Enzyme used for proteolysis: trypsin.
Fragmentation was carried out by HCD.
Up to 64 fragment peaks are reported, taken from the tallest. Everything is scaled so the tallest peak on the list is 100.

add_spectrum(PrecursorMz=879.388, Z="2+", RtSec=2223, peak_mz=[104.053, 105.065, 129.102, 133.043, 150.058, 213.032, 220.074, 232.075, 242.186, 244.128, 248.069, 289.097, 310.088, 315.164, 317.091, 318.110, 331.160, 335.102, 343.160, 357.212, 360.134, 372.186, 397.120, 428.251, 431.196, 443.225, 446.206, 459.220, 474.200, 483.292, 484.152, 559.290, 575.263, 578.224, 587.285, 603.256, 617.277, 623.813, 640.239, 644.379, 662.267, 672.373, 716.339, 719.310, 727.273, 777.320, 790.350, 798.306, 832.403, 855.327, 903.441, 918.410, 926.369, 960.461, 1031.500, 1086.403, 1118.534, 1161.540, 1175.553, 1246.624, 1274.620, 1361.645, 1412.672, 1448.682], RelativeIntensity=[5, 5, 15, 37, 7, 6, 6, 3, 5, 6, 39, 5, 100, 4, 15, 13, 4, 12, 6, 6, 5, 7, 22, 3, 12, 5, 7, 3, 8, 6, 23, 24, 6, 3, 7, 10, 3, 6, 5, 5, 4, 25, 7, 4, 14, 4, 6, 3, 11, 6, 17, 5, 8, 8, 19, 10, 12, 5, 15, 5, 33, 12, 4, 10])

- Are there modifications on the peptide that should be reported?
  Yes, this peptide carries carbamidomethylation on C7 and carbamidomethylation on C16.

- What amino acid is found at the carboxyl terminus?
  Methionine, M.

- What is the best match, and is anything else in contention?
  IKDAMIC(+57.02)AGASGVSSC(+57.02)M (prob. 99%)

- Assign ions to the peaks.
  104.05 → imm. M
133.04 → imm. C(cam)
150.06 → y1
220.07 → int. SC(+57.02)-CO
232.08 → int. C(+57.02)A
242.19 → b2
244.13 → int. KD
248.07 → int. SC(+57.02)
289.10 → int. C(+57.02)AG
310.09 → y2
315.16 → int. KDA
317.09 → int. SSC(+57.02)-H2O
318.11 → int. DAM
331.16 → int. SGVS
335.10 → int. SSC(+57.02)
357.21 → b3
360.13 → int. C(+57.02)AGA
397.12 → y3
428.25 → b4
431.20 → int. DAMI
446.21 → int. KDAM
484.15 → y4
559.29 → b5
640.24 → y6
644.38 → a6
672.37 → b6
716.34 → b15-NH3^2+
727.27 → y7
798.31 → y8
832.40 → b7
855.33 → y9
903.44 → b8
926.37 → y10
960.46 → b9
1031.50 → b10
1086.40 → y11
1118.53 → b11
1175.55 → b12
1246.62 → a13
1274.62 → b13
1361.65 → b14
1448.68 → b15

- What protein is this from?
  Chymotrypsinogen A (P00766, Bos taurus), residues 176 to 192; number of other genes with the same peptide: 1.